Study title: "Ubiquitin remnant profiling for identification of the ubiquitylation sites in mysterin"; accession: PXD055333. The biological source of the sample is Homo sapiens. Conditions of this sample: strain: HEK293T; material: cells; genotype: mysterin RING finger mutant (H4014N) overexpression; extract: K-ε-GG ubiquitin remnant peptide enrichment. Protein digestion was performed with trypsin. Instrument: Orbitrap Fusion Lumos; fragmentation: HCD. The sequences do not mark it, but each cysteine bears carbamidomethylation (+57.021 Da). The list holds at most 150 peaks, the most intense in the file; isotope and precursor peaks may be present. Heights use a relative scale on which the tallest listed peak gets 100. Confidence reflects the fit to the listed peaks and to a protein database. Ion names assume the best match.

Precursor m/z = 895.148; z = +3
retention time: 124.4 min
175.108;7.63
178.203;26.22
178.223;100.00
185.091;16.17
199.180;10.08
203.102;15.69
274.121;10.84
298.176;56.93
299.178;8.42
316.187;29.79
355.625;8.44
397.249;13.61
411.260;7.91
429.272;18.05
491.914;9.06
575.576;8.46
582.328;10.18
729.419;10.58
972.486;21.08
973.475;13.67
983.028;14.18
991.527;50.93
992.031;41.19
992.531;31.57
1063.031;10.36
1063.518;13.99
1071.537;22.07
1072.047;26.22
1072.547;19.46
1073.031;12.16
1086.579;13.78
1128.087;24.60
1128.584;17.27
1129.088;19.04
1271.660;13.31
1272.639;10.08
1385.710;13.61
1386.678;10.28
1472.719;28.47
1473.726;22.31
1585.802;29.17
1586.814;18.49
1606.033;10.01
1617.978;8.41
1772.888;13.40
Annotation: 397.25 y3 +HIK, 582.33 y5 +GQ, 729.42 y6 +F, 972.49 y8 +DQ, 1271.66 y10 +WI, 1385.71 y11 +N, 1472.72 y12 +S, 1585.80 y13 +L, 991.53 y17++, 1071.54 y18++ +C, 1128.09 y19++ +I, 203.10 b2 +TT, 316.19 b3 +L, 429.27 b4 +I, 983.03 y17-NH3++, 1063.03 y18-NH3++, 185.09 b2-H2O, 298.18 b3-H2O, 411.26 b4-H2O, 175.11 a2, 274.12 int IC, 299.18 b3-H2O isotope, 992.03 y17++ isotope, 992.53 y17++ 2nd isotope, 1072.05 y18++ isotope, 1072.55 y18++ 2nd isotope, 1128.58 y19++ isotope, 1129.09 y19++ 2nd isotope, 1473.73 y12 isotope, 1586.81 y13 isotope
Best match: TTLIICPLSVLSNWIDQFGQHIK (99%)
Elemental formula: C123H195N31O34S | Monoisotopic mass: 2682.4203 Da | Intensity explained: 70% | Backbone bonds with an ion: 13 of 22 | Source protein: Helicase-like transcription factor (HLTF, Q14527) | Position in protein: 477-499 | Neutral mass: 2682.422 Da